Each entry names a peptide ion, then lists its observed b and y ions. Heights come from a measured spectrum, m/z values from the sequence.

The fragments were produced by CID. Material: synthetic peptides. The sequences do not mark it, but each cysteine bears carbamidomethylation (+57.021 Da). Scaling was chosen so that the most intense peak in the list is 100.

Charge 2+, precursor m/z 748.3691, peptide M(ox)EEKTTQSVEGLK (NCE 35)
260.197 7 y2
277.085 14 b2
317.218 28 y3
406.128 34 b3
432.692 1 b7 2+
446.261 24 y4
525.742 4 b9 2+
534.223 14 b4
545.329 13 y5
545.809 13 y10 2+
590.264 3 b10 2+
610.330 56 y11 2+
632.361 43 y6
635.271 19 b5
736.318 4 b6
760.420 17 y7
861.468 54 y8
864.377 8 b7
951.409 3 b8
962.515 100 y9
1050.477 11 b9
1090.610 40 y10
1179.520 18 b10
1219.653 19 y11
1236.541 6 b11
1348.695 2 y12
1349.625 16 b12

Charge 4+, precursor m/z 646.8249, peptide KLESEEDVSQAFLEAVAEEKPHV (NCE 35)
186.118 1 b3 2+
203.783 1 y5 3+
242.186 1 b2
246.798 1 y6 3+
255.145 1 y2
270.477 1 y7 3+
294.155 1 b5 2+
305.171 1 y5 2+
327.178 1 y9 3+
352.198 1 y3
358.677 1 b6 2+
369.693 1 y6 2+
370.193 1 y10 3+
371.229 7 b3
405.211 3 y7 2+
416.190 6 b7 2+
454.745 2 y8 2+
456.910 5 y12 3+
458.261 2 b4
465.724 14 b8 2+
480.293 2 y4
480.589 2 y13 3+
490.264 4 y9 2+
509.240 10 b9 2+
523.275 8 y14 3+
552.286 35 y15 3+
554.785 12 y10 2+
573.270 15 b10 2+
585.309 10 y16 3+
587.304 11 b5
608.788 21 b11 2+
609.336 17 y5
611.327 25 y11 2+
623.651 7 y17 3+
666.665 1 y18 3+
682.322 5 b12 2+
684.862 78 y12 2+
709.680 1 y19 3+
716.346 4 b6
720.380 68 y13 2+
738.690 7 y20 3+
738.864 7 b13 2+
777.385 2 b21 3+
781.704 1 y21 3+
784.409 47 y14 2+
803.386 3 b14 2+
809.415 1 y7
819.399 10 y22 3+
823.071 3 b22 3+
827.925 100 y15 2+
831.373 25 b7
838.904 2 b15 2+
877.460 6 y16 2+
888.439 1 b16 2+
908.484 1 y8
930.441 20 b8
934.973 4 y17 2+
979.521 1 y9
988.478 3 b18 2+
999.494 2 y18 2+
1017.474 3 b9
1107.532 1 y20 2+
1108.563 1 y10
1145.532 1 b10
1165.573 1 b21 2+
1172.053 1 y21 2+
1216.569 1 b11
1221.647 1 y11
1363.638 1 b12

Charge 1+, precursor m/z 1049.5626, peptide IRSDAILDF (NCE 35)
357.224 1 b3
394.197 1 y3
472.251 16 b4
507.281 1 y4
543.289 3 b5
578.318 2 y5
656.373 4 b6
769.457 7 b7
780.377 1 y7
884.484 100 b8
936.479 1 y8

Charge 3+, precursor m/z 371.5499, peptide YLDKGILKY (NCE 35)
182.081 3 y1
212.134 2 y3 2+
268.676 1 y4 2+
277.155 9 b2
289.153 1 b5 2+
297.186 1 y5 2+
310.176 3 y2
345.695 1 b6 2+
361.234 5 y6 2+
392.182 1 b3
402.237 1 b7 2+
418.747 100 y7 2+
423.260 13 y3
466.284 5 b8 2+
475.289 88 y8 2+
520.277 1 b4
536.344 1 y4
577.298 1 b5
593.366 4 y5
690.382 1 b6
721.461 1 y6
803.466 1 b7
836.488 1 y7

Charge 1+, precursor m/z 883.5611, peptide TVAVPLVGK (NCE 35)
272.160 2 b3
303.203 7 y3
371.229 4 b4
416.287 2 y4
468.282 2 b5
513.340 100 y5
581.366 18 b6
612.408 8 y6
680.434 9 b7
683.445 13 y7
737.456 4 b8
782.513 1 y8

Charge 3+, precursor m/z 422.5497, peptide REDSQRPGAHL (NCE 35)
132.102 2 y1
199.113 1 y4 2+
201.093 1 b3 2+
244.609 1 b4 2+
247.640 1 y5 2+
269.161 4 y2
286.151 1 b2
308.638 1 b5 2+
325.690 1 y6 2+
340.198 1 y3
386.688 10 b6 2+
389.720 1 y7 2+
397.219 1 y4
401.178 22 b3
433.236 26 y8 2+
435.215 1 b7 2+
463.726 3 b8 2+
488.210 1 b4
490.749 4 y9 2+
494.272 6 y5
499.244 100 b9 2+
555.270 1 y10 2+
567.774 63 b10 2+
616.269 1 b5
650.373 1 y6
772.370 1 b6
778.432 1 y7
865.464 1 y8
869.422 1 b7
926.444 1 b8
980.491 1 y9
997.481 1 b9
1109.533 1 y10

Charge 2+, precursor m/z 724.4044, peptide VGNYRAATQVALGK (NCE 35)
204.134 4 y2
271.140 1 b3
317.218 31 y3
358.719 1 y7 2+
366.693 1 b7 2+
388.255 31 y4
394.237 2 y8 2+
417.217 3 b8 2+
429.756 1 y9 2+
434.203 2 b4
481.246 32 b9 2+
487.324 14 y5
507.806 10 y10 2+
530.780 18 b10 2+
566.299 20 b11 2+
589.338 4 y11 2+
590.305 16 b5
615.382 6 y6
622.841 11 b12 2+
646.359 7 y12 2+
651.352 7 b13 2+
661.342 9 b6
674.870 10 y13 2+
716.430 36 y7
732.379 15 b7
787.467 8 y8
833.426 14 b8
858.504 13 y9
961.485 46 b9
1014.605 3 y10
1060.553 56 b10
1131.591 97 b11
1177.669 2 y11
1244.675 100 b12
1291.712 1 y12
1301.696 40 b13
1348.733 1 y13

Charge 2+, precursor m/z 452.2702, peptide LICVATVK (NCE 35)
147.113 1 y1
209.637 1 y4 2+
227.175 21 b2
246.181 1 y2
339.186 7 y6 2+
347.229 3 y3
387.206 7 b3
395.728 4 y7 2+
418.266 4 y4
486.274 1 b4
517.334 9 y5
557.312 2 b5
658.359 1 b6
677.365 100 y6
757.428 1 b7
790.449 2 y7

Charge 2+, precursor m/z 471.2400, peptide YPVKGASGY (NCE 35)
182.081 10 y1
239.103 5 y2
261.123 11 b2
273.158 1 b5 2+
308.676 1 b6 2+
326.135 3 y3
341.182 1 y7 2+
352.192 1 b7 2+
360.192 4 b3
380.703 6 b8 2+
389.708 100 y8 2+
397.172 1 y4
454.193 3 y5
488.287 2 b4
545.308 1 b5
582.288 13 y6
616.345 5 b6
681.357 42 y7
703.377 6 b7
760.399 11 b8
778.409 22 y8